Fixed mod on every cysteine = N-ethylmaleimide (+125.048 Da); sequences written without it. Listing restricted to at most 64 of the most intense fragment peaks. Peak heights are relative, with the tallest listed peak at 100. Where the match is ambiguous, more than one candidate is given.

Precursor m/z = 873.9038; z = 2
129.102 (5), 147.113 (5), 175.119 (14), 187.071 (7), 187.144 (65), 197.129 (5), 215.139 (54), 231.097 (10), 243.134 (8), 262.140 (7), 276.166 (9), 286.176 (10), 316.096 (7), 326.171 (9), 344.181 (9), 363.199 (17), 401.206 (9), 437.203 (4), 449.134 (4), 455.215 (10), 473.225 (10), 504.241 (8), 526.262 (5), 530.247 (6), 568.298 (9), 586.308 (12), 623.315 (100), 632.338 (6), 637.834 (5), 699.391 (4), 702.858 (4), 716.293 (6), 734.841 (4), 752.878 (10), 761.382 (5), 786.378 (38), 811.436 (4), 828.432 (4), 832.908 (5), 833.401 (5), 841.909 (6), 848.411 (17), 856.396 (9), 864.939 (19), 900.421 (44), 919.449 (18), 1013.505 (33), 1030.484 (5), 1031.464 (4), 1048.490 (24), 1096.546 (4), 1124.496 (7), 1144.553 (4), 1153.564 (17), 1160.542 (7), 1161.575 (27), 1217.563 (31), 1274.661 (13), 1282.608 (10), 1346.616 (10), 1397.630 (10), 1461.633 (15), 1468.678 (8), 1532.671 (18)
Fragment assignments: 175.119 is y1, 187.071 is internal AD, 187.144 is a2, 197.129 is b2-18, 215.139 is b2, 276.166 is y2, 286.176 is b3, 363.199 is y3, 401.206 is b4, 449.134 is internal DEGM(+15.99), 526.262 is y4, 530.247 is b5, 623.315 is y5, 716.293 is b7-18, 786.378 is y6, 841.909 is precursor-64^2, 900.421 is y7, 1013.505 is y8, 1096.546 is y9-64, 1124.496 is b10, 1153.564 is y10-64, 1160.542 is y9, 1217.563 is y10, 1282.608 is y11-64, 1346.616 is y11, 1397.630 is y12-64, 1461.633 is y12, 1468.678 is y13-64, 1532.671 is y13
Peptide: TLADEGM(+15.99)LNYPYSTR
Match confidence: 99%
Modifications: oxidation on M7
Calculated monoisotopic mass: 1745.7931 Da
Share of listed intensity explained: 65%
Bond coverage: 13 of 14
Apparently also in the isolation window: ELTELLEASEKNQDK (2+, m/z 873.94): 147.113 is y1, 243.134 is b2, 262.140 is y2, 344.181 is b3, 473.225 is b4, 504.241 is y4, 586.308 is b5, 632.338 is y5, 699.391 is b6, 761.382 is y6, 828.432 is b7, 848.411 is y7, 919.449 is y8, 1048.490 is y9, 1161.575 is y10, 1274.661 is y11

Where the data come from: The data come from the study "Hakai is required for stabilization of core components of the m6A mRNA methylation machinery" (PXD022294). The biological material was derived from Drosophila melanogaster. The sample: strain: S2R+; material: cells; genotype: control knockdown (lacZ dsRNA). Enzyme: trypsin. Mass spectrometer Q Exactive Plus, fragmentation HCD.